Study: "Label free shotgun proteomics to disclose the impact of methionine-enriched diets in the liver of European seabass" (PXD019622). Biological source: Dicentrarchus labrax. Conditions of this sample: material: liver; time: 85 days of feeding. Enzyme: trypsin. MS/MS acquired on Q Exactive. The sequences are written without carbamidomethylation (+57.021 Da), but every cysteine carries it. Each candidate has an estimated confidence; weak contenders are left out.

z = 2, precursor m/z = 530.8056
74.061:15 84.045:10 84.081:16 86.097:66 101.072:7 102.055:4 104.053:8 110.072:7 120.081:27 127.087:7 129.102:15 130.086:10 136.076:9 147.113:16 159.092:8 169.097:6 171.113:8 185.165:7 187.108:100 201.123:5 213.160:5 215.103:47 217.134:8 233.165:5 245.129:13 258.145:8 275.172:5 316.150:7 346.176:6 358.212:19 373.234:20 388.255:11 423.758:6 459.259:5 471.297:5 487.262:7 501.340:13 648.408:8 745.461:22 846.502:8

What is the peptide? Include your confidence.
  DVTPFILQK - confident

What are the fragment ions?
y1+ 147.11
y2+ 275.17
y3+ 388.26
y4+ 501.34
y5+ 648.41
y6+ 745.46
y6++ 373.23
y7+ 846.50
y7++ 423.76
b2+ 215.10
b3+ 316.15
y1-H2O+ 129.10
y1-NH3+ 130.09
y2-NH3+ 258.15
a2+ 187.11
internal VT 201.12
internal PF-CO 217.13
internal PF 245.13
internal TPF 346.18
internal PFI 358.21
internal TPFI 459.26
internal PFIL 471.30
immonium T 74.06
immonium Q-NH3 84.05
immonium K-NH3 84.08
immonium L/I 86.10
immonium Q 101.07
immonium F 120.08

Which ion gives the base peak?
What appears at m/z 187.108 is a2+, namely the first 2 residues (DV), charge 1+, minus CO.

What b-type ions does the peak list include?
b2 and b3.

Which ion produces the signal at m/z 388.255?
m/z 388.255 represents y3+, namely the last 3 residues (LQK), charge 1+.